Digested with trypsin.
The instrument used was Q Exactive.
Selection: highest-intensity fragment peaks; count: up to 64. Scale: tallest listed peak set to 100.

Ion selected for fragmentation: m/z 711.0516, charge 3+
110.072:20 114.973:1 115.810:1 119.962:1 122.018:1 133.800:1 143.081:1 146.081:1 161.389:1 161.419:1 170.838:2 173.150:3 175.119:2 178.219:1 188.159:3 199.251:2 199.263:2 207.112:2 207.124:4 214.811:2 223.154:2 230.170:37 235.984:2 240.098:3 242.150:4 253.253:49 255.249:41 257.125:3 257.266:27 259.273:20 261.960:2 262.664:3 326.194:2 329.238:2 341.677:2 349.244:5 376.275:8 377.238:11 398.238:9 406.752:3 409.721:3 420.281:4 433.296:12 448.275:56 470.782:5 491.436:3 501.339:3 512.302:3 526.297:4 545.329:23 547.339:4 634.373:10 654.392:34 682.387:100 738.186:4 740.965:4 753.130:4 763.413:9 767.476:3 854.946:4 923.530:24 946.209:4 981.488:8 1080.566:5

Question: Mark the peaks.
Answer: 110.072 immonium H | 230.170 intact tag | 242.150 int. IQ | 257.125 int. QQ | 349.244 a1 | 376.275 y1 | 377.238 b1 | 398.238 b5++ | 420.281 a2 | 433.296 y2 | 448.275 b2 | 526.297 b7++ | 545.329 b3 | 547.339 y3 | 634.373 y4 | 654.392 a4 | 682.387 b4 | 763.413 y5 | 923.530 b6 | 981.488 y7

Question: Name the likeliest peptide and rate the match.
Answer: [+229.1629]-FAPHIQQVSMESNGK[+229.1629]
Certainty: 0.99

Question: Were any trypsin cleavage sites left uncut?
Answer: No.

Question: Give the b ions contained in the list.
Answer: b1, b2, b3, b4, b5, b6 and b7.

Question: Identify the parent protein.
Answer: Glucose-6-phosphate isomerase (KIW84_011990, A0A9D5BGD5, Pisum sativum), residues 360 to 374.